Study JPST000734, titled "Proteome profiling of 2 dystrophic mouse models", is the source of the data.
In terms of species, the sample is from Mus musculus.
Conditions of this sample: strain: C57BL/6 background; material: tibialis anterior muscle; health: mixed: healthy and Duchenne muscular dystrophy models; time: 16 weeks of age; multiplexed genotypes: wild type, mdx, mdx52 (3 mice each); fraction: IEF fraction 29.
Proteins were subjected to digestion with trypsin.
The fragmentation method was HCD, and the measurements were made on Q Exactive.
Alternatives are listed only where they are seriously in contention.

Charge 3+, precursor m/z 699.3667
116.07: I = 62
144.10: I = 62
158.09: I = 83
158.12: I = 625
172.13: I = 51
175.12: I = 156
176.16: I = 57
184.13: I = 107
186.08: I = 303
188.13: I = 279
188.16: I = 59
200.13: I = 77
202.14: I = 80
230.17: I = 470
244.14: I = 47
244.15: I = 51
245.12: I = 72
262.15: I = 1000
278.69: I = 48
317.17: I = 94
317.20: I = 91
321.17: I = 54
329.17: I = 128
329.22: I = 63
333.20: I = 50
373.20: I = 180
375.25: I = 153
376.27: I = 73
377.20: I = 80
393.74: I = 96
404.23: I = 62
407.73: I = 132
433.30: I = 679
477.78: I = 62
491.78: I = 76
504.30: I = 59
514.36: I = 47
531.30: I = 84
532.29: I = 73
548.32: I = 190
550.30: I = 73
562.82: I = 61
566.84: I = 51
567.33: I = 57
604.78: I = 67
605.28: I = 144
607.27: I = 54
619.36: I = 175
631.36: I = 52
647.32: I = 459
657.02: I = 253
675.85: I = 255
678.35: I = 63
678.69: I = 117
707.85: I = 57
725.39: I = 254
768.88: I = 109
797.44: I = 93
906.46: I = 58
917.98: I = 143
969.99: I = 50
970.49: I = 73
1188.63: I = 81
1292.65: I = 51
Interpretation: [TMT6plex]-SSQDGK[TMT6plex]VTVETEDSR [near certain]
Modified residues: a TMT 6/10/11-plex tag on the N-terminus and a TMT 6/10/11-plex tag on K6; Intensity explained: 35%; Bonds covered: 9 of 14; Taxon: Mus musculus; Precursor neutral mass: 2095.078 Da
Assignments:
* 262.15 = y2
* 230.17 = tag ion
* 647.32 = b4
* 725.39 = y11 2+
* 175.12 = y1
* 917.98 = b13 2+
* 317.20 = b1
* 531.30 = b6 2+
* 158.09 = y1-NH3
* 532.29 = b3
* 245.12 = y2-NH3
* 404.23 = b2
* 504.30 = a3
* 607.27 = y5
* 631.36 = b8 2+
* 514.36 = int GK[TMT6plex]V
* 244.14 = y2-H2O